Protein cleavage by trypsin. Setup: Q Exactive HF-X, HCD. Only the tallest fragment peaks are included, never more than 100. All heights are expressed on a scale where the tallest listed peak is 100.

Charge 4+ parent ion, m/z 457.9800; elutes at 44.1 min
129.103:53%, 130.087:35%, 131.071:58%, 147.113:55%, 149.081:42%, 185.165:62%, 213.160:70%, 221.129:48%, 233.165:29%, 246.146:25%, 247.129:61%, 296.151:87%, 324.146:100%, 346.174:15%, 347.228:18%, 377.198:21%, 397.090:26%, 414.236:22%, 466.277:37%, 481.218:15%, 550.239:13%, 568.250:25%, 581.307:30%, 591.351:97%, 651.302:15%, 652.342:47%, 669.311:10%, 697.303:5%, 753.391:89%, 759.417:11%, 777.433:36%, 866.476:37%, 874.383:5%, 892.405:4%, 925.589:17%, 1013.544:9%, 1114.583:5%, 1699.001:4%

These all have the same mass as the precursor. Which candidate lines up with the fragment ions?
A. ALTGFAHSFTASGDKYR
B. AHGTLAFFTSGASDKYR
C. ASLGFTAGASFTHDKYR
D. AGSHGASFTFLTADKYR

D, which is AGSHGASFTFLTADKYR.

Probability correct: 99%
Matched peaks: 466.277 is y3 | 581.307 is y4 | 652.342 is y5 | 753.391 is y6 | 377.198 is y6++ | 866.476 is y7 | 1013.544 is y8 | 1114.583 is y9 | 481.218 is b6 | 568.250 is b7 | 550.239 is b7-H2O | 697.303 is b8-H2O